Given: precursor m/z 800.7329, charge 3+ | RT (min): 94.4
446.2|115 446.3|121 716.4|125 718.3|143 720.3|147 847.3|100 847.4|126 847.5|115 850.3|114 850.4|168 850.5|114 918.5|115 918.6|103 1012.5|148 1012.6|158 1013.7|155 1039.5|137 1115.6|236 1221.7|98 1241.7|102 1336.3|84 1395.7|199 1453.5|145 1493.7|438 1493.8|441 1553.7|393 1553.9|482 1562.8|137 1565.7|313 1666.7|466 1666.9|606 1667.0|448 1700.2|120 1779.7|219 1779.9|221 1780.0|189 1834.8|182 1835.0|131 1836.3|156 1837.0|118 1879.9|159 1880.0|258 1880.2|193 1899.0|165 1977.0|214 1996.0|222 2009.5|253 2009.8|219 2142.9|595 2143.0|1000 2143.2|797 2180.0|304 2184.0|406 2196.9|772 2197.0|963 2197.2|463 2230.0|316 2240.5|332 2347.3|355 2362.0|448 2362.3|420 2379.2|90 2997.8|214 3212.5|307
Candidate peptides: {"[Carbamidomethyl]-ISFDTIIASGVNGSMPHAVPSDK": "35%"}
Assigned peaks:
* 446.3 = y4+
* 716.4 = b6-H2O+
* 847.4 = b7+
* 850.4 = y8+
* 918.5 = b8+
* 1115.6 = y22++
* 1395.7 = y14+
* 1553.9 = y16+
* 1666.9 = y17+
* 1779.9 = y18+
* 1996.0 = y20+
* 2143.0 = y21+
* 2230.0 = y22+

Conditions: The study's record names Mycoplasmoides genitalium G37 and Mycoplasma mycoides subsp. capri str. GM12. The sample: strain: JCVI-Syn3A; material: membrane-enriched cell fraction; genotype: synthetic minimal genome; medium: SP4 medium with 3 mg/mL maltose; time: stationary phase; extract: trypsin/Lys-C digest, C18 cleanup. Protease for the digest: trypsin. Which instrument? LTQ Orbitrap Velos Pro. Fragment m/z values are accurate only to about 0.5.